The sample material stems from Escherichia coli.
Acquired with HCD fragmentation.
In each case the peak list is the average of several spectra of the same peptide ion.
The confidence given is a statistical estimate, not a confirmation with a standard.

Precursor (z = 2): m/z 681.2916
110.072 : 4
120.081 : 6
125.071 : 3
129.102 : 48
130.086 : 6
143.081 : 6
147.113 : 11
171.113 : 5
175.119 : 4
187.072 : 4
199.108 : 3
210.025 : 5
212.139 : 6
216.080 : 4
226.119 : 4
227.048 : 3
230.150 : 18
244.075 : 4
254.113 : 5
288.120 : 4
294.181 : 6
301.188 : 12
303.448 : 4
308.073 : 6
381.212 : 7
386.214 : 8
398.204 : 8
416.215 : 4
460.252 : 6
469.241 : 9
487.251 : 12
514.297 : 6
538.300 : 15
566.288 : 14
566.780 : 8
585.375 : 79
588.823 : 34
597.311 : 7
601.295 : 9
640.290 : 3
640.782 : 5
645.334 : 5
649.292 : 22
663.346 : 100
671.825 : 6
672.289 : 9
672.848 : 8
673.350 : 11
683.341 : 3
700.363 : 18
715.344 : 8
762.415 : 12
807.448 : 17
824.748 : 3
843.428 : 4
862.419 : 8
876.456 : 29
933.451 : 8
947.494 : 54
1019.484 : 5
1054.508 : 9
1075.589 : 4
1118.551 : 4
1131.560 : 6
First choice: C(cam)M(ox)SC(cam)PLHRDGI [0.90]
Theoretical neutral mass: 1360.5686 Da
Matched intensity: 11%
Residues whose order the peaks leave open: C1-M2, S3-C4, P5-L6, R8-I11
Interpreted peaks:
110.07,imm(H)
171.11,y2-H2O
244.08,b2-CH4SO
308.07,b2
460.25,y4
597.31,y5
649.29,prec-CH4SO^2
672.29,prec-H2O^2
807.45,y7
1054.51,y9